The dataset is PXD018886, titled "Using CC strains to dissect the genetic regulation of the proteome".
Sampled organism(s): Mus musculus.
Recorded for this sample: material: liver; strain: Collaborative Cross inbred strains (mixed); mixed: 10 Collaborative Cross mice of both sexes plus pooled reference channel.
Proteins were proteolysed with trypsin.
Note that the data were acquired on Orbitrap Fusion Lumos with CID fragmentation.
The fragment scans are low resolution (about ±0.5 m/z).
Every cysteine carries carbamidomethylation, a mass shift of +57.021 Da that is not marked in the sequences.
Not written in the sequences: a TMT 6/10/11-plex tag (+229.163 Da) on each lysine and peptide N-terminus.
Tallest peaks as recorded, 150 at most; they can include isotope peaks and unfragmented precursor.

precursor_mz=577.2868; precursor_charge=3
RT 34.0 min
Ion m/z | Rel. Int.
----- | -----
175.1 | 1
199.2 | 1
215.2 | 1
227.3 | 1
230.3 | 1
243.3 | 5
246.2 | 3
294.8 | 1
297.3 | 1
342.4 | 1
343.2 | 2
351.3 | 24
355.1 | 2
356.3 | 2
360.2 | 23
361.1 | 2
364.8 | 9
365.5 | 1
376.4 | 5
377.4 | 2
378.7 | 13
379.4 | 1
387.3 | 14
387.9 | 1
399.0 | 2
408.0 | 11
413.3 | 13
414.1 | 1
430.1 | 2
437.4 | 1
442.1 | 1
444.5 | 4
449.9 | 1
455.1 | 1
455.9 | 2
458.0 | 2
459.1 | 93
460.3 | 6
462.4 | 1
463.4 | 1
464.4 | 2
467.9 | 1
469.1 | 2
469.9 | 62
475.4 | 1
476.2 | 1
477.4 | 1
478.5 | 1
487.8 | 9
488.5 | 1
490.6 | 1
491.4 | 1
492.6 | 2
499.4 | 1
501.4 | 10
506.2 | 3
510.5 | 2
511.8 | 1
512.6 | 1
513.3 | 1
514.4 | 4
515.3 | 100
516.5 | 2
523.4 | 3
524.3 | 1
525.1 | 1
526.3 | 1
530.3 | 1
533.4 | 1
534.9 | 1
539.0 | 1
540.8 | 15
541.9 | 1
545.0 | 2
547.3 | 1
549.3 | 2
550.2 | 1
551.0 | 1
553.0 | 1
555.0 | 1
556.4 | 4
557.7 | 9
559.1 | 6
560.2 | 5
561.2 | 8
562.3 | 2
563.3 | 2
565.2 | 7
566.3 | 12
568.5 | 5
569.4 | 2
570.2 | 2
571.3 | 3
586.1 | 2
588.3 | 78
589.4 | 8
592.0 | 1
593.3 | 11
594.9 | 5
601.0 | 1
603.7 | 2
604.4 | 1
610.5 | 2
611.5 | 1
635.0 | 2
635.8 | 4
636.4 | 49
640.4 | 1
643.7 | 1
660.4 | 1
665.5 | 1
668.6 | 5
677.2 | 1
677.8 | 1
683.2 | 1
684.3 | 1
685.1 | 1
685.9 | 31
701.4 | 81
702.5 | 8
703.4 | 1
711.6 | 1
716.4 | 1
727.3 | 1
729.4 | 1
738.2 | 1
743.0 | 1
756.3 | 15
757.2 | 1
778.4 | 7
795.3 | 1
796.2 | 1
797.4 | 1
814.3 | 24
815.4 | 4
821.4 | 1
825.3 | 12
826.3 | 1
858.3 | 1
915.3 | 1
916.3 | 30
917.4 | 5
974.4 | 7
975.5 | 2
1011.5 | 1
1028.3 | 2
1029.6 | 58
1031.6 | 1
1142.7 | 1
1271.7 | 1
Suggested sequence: SM[Oxidation]EYCIIEVNAR
Certainty: very strong, 99%
PTMs: oxidation on M2 | Precursor error: +0.5 ppm | Intensity explained: 67% | Bond coverage: 10 of 11 | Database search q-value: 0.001 | Protein's organism: Mus musculus
What each peak is:
515.3,b6²⁺
459.1,y4
701.4,y6
588.3,y5
1029.6,b6
636.4,b8²⁺
685.9,b9²⁺
916.3,b5
351.3,y6²⁺
814.3,y7
360.2,y3
756.3,b4
378.7,b4²⁺
408.0,y7²⁺
593.3,b3
487.8,y8²⁺
702.5,y6 M+1
589.4,y5 M+1
778.4,b11²⁺
565.2,a3
974.4,y8
917.4,b5 M+1
815.4,y7 M+1
506.2,b6-H2O²⁺
246.2,y2
361.1,y3 M+1
464.4,b2
343.2,y3-NH3
975.5,y8 M+1
757.2,b4 M+1